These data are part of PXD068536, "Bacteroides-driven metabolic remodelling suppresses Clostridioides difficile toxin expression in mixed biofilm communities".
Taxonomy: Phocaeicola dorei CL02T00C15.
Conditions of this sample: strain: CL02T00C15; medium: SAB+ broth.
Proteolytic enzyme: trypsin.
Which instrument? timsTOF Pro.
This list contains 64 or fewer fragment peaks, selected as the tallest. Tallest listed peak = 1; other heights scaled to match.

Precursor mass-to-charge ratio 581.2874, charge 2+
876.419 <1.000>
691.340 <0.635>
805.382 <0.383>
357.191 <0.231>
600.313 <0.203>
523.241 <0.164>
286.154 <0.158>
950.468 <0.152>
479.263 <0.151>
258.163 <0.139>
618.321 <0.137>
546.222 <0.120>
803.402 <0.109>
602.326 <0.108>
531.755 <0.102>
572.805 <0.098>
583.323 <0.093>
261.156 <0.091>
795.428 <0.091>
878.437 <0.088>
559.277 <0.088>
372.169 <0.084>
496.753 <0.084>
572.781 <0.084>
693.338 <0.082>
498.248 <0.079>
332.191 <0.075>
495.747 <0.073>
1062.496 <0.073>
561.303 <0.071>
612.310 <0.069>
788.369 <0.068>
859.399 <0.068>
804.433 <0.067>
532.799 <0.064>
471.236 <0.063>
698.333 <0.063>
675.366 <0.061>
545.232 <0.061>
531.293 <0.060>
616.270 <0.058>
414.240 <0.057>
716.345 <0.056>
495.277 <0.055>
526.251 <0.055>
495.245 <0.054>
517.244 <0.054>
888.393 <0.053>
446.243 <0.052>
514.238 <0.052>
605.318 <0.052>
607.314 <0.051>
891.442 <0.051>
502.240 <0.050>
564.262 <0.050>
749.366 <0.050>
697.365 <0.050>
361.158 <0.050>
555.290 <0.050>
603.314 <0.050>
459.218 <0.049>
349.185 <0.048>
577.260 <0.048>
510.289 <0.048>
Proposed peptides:
#1 VWANPDFANK	99%
Modifications: none
Molecular formula: C54H76N14O15
Calculated monoisotopic mass: 1160.5615 Da
Backbone bonds with an ion: 7 of 9
Source protein: UDP-glucose 4-epimerase (galE, A0A5C6KWG7)
Species: Phocaeicola dorei
Order not shown by the fragments: P5-D6, N9-K10
Fragment matches:
258.163 → a(2)+
261.156 → y(2)+
286.154 → b(2)+
332.191 → y(3)+
357.191 → b(3)+
372.169 → internal WAN
471.236 → b(4)+
479.263 → y(4)+
523.241 → y(9)-NH3++
531.755 → y(9)++
545.232 → internal PDFAN
572.781 → precursor-NH3++
577.260 → y(5)-NH3+
691.340 → y(6)+
805.382 → y(7)+
859.399 → y(8)-NH3+
876.419 → y(8)+
1062.496 → y(9)+